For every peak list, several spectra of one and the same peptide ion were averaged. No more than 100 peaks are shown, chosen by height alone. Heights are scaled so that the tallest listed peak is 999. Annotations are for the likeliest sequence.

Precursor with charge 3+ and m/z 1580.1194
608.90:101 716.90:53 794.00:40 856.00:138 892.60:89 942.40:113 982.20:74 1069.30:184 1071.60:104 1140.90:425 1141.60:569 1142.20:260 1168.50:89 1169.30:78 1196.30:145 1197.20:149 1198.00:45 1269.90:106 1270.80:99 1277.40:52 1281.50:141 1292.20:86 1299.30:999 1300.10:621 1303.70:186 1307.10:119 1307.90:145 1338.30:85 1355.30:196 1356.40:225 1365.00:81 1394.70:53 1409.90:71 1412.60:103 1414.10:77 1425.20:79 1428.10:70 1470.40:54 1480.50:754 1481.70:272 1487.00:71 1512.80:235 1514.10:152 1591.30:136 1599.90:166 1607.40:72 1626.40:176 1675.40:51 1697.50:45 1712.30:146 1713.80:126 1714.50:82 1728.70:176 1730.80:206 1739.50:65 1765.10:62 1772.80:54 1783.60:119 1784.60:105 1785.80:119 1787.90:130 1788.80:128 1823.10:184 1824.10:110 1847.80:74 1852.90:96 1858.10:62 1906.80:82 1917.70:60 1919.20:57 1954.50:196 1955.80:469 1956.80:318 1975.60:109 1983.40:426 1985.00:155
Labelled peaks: 1299.30 y26²⁺, 1983.40 y40²⁺, 1140.90 y23²⁺, 1303.70 y39³⁺, 1514.10 b31²⁺, 1712.30 b35-H2O²⁺, 1196.30 y24-H2O²⁺, 1281.50 b14, 1412.60 y28²⁺, 892.60 y18²⁺, 1168.50 y12, 1906.80 y38²⁺, 1169.30 y12 isotope, 1409.90 y43³⁺, 1858.10 y37²⁺, 1394.70 b15
Candidate: EATPLSSSGPPAADLM[Oxidation]SSSLLIGMQPSTLVASAEQEVSGHAAVTTPTK (confidence 0.75); alternatively EATPLSSSGPPAADLMSSSLLIGM[Oxidation]QPSTLVASAEQEVSGHAAVTTPTK (confidence 0.10)
The peaks do not settle the modification site.
From protein: Synaptopodin (Synpo, Q9Z327) | Protein positions: 406-453 | Taxon: Rattus norvegicus

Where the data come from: The sample was sourced from Rattus norvegicus. Method used for fragmentation: CID. Fragments were measured at unit resolution, so match them within 0.5 m/z.